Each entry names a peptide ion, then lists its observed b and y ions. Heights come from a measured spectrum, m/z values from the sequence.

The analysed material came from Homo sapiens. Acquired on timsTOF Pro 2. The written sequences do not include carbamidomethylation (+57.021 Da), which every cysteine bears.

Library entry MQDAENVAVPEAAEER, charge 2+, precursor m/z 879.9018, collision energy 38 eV
peak 504.241 I=26 <y4+>
peak 575.213 I=43 <b5+>
peak 689.256 I=52 <b6+>
peak 788.324 I=21 <b7+>
peak 801.374 I=59 <y7+>
peak 859.361 I=47 <b8+>
peak 900.442 I=43 <y8+>
peak 958.430 I=39 <b9+>
peak 971.479 I=100 <y9+>
peak 1070.548 I=58 <y10+>
peak 1384.670 I=46 <y13+>
peak 1499.697 I=9 <y14+>

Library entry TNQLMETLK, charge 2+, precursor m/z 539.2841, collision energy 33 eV
peak 216.098 I=19 <b2+>
peak 260.197 I=72 <y2+>
peak 344.156 I=49 <b3+>
peak 361.245 I=48 <y3+>
peak 457.241 I=89 <b4+>
peak 490.287 I=100 <y4+>
peak 588.281 I=17 <b5+>
peak 621.328 I=89 <y5+>
peak 734.412 I=28 <y6+>
peak 862.470 I=90 <y7+>
peak 976.513 I=36 <y8+>

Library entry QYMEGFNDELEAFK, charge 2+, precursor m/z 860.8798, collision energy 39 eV
peak 292.129 I=75 <b2+>
peak 294.181 I=41 <y2+>
peak 365.218 I=71 <y3+>
peak 423.170 I=82 <b3+>
peak 494.261 I=88 <y4+>
peak 552.212 I=75 <b4+>
peak 607.345 I=68 <y5+>
peak 609.234 I=16 <b5+>
peak 736.388 I=49 <y6+>
peak 756.302 I=11 <b6+>
peak 851.415 I=96 <y7+>
peak 870.345 I=16 <b7+>
peak 965.457 I=100 <y8+>
peak 985.372 I=8 <b8+>
peak 1112.526 I=26 <y9+>
peak 1114.415 I=3 <b9+>
peak 1169.547 I=23 <y10+>
peak 1227.499 I=3 <b10+>
peak 1298.590 I=44 <y11+>
peak 1356.541 I=12 <b11+>
peak 1427.578 I=11 <b12+>
peak 1429.630 I=24 <y12+>
peak 1574.647 I=6 <b13+>
peak 1592.694 I=9 <y13+>

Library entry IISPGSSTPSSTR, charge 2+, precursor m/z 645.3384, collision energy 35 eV
peak 468.282 I=28 <b5+>
peak 547.283 I=100 <y5+>
peak 642.346 I=80 <b7+>
peak 735.363 I=33 <y7+>
peak 822.395 I=43 <y8+>
peak 879.417 I=55 <y9+>
peak 976.469 I=51 <y10+>
peak 1014.510 I=32 <b11+>
peak 1063.501 I=17 <y11+>
peak 1115.558 I=36 <b12+>

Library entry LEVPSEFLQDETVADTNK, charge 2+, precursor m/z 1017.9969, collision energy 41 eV
peak 243.134 I=63 <b2+>
peak 362.203 I=56 <y3+>
peak 439.255 I=100 <b4+>
peak 477.230 I=53 <y4+>
peak 526.287 I=92 <b5+>
peak 548.267 I=57 <y5+>
peak 647.336 I=64 <y6+>
peak 655.330 I=54 <b6+>
peak 802.398 I=47 <b7+>
peak 877.426 I=25 <y8+>
peak 992.453 I=56 <y9+>
peak 1043.541 I=43 <b9+>
peak 1120.512 I=25 <y10+>
peak 1158.568 I=88 <b10+>
peak 1233.596 I=32 <y11+>
peak 1380.664 I=21 <y12+>

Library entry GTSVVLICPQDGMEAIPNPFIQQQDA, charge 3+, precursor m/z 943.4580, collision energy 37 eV
peak 205.082 I=35 <y2+>
peak 333.140 I=41 <y3+>
peak 444.245 I=52 <b5+>
peak 461.199 I=43 <y4+>
peak 557.329 I=90 <b6+>
peak 589.258 I=49 <y5+>
peak 670.413 I=97 <b7+>
peak 702.342 I=21 <y6+>
peak 830.444 I=35 <b8+>
peak 849.410 I=66 <y7+>
peak 946.463 I=76 <y8+>
peak 1060.506 I=91 <y9+>
peak 1157.559 I=100 <y10+>
peak 1227.604 I=77 <b12+>
peak 1341.680 I=19 <y12+>
peak 1558.724 I=20 <b15+>
peak 1671.808 I=24 <b16+>

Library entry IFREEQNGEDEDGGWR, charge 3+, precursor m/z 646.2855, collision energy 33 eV
peak 361.198 I=37 <y2+>
peak 417.261 I=26 <b3+>
peak 418.220 I=39 <y3+>
peak 459.227 I=40 <b7++>
peak 475.241 I=37 <y4+>
peak 546.303 I=53 <b4+>
peak 552.259 I=38 <b9++>
peak 590.268 I=29 <y5+>
peak 675.346 I=32 <b5+>
peak 719.311 I=27 <y6+>
peak 803.405 I=14 <b6+>
peak 834.338 I=100 <y7+>
peak 912.383 I=9 <y15++>
peak 917.448 I=53 <b7+>
peak 963.380 I=23 <y8+>
peak 974.469 I=48 <b8+>
peak 1020.402 I=36 <y9+>
peak 1103.512 I=15 <b9+>
peak 1134.445 I=25 <y10+>

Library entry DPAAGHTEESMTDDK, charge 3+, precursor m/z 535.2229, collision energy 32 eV
peak 377.167 I=100 <y3+>
peak 478.214 I=58 <y4+>
peak 609.255 I=45 <y5+>
peak 696.287 I=93 <y6+>
peak 696.291 I=9 <y13++>
peak 1055.420 I=20 <y9+>

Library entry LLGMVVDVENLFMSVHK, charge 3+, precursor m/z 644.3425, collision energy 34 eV
peak 284.172 I=90 <y2+>
peak 284.197 I=87 <b3+>
peak 470.272 I=61 <y4+>
peak 601.313 I=65 <y5+>
peak 709.361 I=75 <y12++>
peak 728.401 I=31 <b7+>
peak 748.381 I=100 <y6+>
peak 861.465 I=67 <y7+>
peak 975.508 I=66 <y8+>
peak 1104.551 I=27 <y9+>
peak 1203.619 I=42 <y10+>
peak 1318.646 I=28 <y11+>
peak 1417.714 I=24 <y12+>

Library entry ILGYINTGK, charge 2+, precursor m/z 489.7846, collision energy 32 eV
peak 305.182 I=75 <y3+>
peak 419.225 I=100 <y4+>
peak 447.260 I=25 <b4+>
peak 532.309 I=37 <y5+>
peak 695.372 I=23 <y6+>
peak 752.394 I=57 <y7+>
peak 775.435 I=4 <b7+>
peak 865.478 I=10 <y8+>